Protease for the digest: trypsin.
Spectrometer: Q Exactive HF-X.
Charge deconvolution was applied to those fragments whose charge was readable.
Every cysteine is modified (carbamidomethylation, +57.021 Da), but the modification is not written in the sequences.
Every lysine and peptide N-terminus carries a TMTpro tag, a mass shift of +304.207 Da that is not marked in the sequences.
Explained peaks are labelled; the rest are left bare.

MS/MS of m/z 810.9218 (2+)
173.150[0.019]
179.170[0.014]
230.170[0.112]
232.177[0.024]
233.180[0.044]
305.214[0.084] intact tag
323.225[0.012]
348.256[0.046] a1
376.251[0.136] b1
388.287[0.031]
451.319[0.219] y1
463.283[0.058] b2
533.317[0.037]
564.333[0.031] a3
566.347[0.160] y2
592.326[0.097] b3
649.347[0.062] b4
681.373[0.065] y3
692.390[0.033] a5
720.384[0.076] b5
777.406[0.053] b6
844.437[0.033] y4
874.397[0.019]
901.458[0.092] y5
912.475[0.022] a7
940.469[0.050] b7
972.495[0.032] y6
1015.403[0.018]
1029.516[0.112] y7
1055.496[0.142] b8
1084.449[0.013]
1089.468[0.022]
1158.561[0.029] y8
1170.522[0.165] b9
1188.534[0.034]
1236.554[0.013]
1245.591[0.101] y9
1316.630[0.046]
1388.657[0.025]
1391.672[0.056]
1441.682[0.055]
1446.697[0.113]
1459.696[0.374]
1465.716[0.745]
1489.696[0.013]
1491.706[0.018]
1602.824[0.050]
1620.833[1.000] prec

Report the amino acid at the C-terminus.
Lysine [K].

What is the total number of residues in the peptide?
10 residues.

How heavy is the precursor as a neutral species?
Multiplying (m/z − 1.00728) by 2 gives a neutral mass of 1619.829 Da.

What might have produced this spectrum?
ASEGAGYDDK
Certainty: 0.99

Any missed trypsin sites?
Missed cleavages: none.

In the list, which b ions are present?
b1, b2, b3, b4, b5, b6, b7, b8 and b9.